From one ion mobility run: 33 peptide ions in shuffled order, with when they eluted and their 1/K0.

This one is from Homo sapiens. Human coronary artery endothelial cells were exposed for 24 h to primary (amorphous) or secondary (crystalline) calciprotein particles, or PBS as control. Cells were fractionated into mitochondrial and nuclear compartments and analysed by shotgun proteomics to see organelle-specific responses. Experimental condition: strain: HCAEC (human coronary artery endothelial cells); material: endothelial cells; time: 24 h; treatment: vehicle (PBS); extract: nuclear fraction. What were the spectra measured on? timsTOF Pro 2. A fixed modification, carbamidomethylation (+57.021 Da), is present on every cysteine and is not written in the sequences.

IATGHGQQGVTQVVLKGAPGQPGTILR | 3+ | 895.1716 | 28.0 min | 1.135
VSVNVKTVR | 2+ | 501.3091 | 10.0 min | 0.868
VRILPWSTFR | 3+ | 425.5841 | 33.9 min | 0.744
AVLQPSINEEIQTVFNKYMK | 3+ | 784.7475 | 48.2 min | 0.993
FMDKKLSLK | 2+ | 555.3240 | 13.0 min | 0.912
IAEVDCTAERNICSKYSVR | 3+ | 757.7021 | 19.1 min | 0.978
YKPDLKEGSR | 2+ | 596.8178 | 7.6 min | 0.909
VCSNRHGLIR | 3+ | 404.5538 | 7.2 min | 0.762
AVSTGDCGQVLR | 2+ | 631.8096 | 12.7 min | 0.922
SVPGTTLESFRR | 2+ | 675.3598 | 18.6 min | 0.989
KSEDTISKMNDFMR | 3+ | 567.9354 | 19.6 min | 0.809
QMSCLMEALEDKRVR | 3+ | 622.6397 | 27.0 min | 0.855
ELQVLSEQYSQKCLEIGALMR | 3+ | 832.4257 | 42.5 min | 1.076
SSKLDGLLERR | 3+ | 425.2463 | 14.9 min | 0.758
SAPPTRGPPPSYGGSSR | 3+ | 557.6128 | 8.9 min | 0.811
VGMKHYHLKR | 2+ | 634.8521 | 6.9 min | 0.958
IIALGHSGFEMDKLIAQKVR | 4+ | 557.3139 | 34.4 min | 0.842
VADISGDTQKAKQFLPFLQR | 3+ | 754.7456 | 37.7 min | 0.976
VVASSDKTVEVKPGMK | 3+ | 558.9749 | 10.3 min | 0.849
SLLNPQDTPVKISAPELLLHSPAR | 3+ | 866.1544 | 43.1 min | 1.134
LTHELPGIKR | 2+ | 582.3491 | 11.1 min | 0.914
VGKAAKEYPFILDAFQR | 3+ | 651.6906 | 35.2 min | 0.882
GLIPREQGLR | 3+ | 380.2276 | 15.9 min | 0.733
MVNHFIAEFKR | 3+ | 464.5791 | 18.9 min | 0.746
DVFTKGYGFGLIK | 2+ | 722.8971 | 38.1 min | 1.019
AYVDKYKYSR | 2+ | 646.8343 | 8.6 min | 0.964
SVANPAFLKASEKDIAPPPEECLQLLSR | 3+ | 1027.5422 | 40.3 min | 1.134
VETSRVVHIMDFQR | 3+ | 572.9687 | 23.3 min | 0.851
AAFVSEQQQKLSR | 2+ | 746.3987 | 12.0 min | 1.051
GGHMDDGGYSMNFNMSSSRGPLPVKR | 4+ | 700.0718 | 25.4 min | 0.916
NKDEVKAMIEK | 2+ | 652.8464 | 9.4 min | 0.962
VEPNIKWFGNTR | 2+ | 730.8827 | 26.1 min | 1.029
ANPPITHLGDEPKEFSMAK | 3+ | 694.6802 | 24.7 min | 0.952